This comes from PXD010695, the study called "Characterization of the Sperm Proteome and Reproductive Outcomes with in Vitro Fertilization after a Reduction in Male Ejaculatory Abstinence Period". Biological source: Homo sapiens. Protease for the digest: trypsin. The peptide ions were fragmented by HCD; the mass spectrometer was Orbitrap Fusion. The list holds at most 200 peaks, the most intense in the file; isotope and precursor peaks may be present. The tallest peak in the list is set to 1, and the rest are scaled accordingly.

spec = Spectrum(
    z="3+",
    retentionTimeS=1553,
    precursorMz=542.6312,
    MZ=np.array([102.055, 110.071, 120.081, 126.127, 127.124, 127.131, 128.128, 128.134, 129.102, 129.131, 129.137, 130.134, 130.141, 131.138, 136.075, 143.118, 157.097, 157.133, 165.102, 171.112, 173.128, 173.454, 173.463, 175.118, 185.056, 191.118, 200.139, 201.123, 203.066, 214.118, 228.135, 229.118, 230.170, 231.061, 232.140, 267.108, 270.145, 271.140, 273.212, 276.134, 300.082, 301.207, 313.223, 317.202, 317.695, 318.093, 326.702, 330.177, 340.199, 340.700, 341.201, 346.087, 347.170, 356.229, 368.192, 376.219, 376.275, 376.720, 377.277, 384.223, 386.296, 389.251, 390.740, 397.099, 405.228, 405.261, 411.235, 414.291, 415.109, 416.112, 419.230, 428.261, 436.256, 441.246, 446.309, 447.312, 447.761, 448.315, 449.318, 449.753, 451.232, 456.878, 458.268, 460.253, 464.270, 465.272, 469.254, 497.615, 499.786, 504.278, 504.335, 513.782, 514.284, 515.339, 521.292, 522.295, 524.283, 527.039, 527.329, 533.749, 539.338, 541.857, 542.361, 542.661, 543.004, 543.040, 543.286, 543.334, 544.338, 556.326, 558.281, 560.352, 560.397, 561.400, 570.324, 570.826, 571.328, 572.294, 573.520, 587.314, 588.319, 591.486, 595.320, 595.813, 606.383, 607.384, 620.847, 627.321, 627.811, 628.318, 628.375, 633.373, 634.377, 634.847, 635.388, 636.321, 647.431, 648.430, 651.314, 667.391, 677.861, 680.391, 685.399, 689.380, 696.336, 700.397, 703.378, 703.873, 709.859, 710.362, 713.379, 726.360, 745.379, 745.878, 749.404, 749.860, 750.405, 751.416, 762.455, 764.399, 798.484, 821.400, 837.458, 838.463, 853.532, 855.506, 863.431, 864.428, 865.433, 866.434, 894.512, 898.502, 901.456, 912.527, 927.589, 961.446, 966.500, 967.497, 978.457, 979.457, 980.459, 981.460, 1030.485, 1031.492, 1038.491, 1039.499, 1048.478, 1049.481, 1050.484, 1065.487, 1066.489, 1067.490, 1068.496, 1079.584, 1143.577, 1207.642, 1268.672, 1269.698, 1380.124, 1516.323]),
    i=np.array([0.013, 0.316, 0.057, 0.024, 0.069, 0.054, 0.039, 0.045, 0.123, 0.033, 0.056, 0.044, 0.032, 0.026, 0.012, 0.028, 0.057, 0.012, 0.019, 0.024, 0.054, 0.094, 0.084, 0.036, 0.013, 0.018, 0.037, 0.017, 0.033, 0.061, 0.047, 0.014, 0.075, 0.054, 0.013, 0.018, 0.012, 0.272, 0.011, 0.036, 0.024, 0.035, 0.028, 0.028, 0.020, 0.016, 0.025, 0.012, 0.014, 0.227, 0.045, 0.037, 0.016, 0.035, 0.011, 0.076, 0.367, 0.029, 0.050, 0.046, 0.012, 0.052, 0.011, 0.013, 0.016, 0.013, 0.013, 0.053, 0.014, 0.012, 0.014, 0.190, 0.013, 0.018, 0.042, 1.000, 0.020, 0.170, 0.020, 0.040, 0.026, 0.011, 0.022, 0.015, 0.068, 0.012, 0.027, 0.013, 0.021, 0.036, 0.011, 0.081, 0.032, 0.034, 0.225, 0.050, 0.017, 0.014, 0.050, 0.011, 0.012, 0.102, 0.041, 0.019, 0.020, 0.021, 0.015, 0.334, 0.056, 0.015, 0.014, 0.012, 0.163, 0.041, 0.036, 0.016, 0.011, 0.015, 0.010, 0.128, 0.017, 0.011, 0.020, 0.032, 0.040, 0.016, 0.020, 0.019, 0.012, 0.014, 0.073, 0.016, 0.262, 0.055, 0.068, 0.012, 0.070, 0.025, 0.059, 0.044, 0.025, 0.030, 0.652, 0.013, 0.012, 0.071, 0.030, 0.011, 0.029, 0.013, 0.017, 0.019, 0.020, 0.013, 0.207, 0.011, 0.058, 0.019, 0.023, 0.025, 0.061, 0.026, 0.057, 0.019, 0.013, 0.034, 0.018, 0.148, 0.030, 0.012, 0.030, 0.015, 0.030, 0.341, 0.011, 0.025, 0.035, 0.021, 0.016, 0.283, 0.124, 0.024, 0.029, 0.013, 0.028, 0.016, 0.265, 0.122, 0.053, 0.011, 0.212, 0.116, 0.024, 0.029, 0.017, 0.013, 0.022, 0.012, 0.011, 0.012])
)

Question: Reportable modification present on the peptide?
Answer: Yes, specifically a TMT 6/10/11-plex tag on the N-terminus and a TMT 6/10/11-plex tag on K11.

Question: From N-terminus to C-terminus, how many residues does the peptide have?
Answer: 11 residues long.

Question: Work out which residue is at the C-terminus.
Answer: The residue is lysine (K).

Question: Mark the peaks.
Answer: 376.275 is y1 +K[+229.1629], 447.312 is y2 +A, 560.397 is y3 +L, 647.431 is y4 +S, 762.455 is y5 +D, 317.202 is b1 +[+229.1629]-S, 464.270 is b2 +F, 521.292 is b3 +G, 634.377 is b4 +L, 749.404 is b5 +D, 864.428 is b6 +D, 979.457 is b7 +D, 1066.489 is b8 +S, 961.446 is b7-H2O, 1048.478 is b8-H2O, 606.383 is a4, 1038.491 is a8, 143.118 is int(GL-CO), 171.112 is int(GL), 173.128 is int(SL-CO), 185.056 is int(DS-H2O), 201.123 is int(SL), 203.066 is int(DS), 229.118 is int(LD), 231.061 is int(DD), 300.082 is int(DDS-H2O), 318.093 is int(DDS), 346.087 is int(DDD), 120.081 is immonium F, 230.170 is whole tag, 126.127 is reporter ion, 127.124 is reporter ion, 127.131 is reporter ion, 128.128 is reporter ion, 128.134 is reporter ion, 129.131 is reporter ion, 129.137 is reporter ion, 130.134 is reporter ion, 130.141 is reporter ion, 131.138 is reporter ion, 377.277 is y1 iso1, 448.315 is y2 iso1, 449.318 is y2 iso2, 465.272 is b2 iso1, 522.295 is b3 iso1, 561.400 is y3 iso1, 607.384 is a4 iso1, 648.430 is y4 iso1, 750.405 is b5 iso1, 865.433 is b6 iso1, 866.434 is b6 iso2, 980.459 is b7 iso1, 981.460 is b7 iso2, 1039.499 is a8 iso1, 1049.481 is b8-H2O iso1, 1050.484 is b8-H2O iso2, 1067.490 is b8 iso1, 1068.496 is b8 iso2

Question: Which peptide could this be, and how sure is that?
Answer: [+229.1629]-SFGLDDDSLAK[+229.1629] - secure
Looks chimeric with: [+229.1629]-ALEHAFQLEHIM[+15.9949]DLTR [z=4] - 175.118 is y1, 389.251 is y3, 414.291 is b2, 504.278 is y4, 543.334 is b3, 651.314 is y5, 680.391 is b4, 764.399 is y6, 898.502 is b6, 901.456 is y7, 1143.577 is y9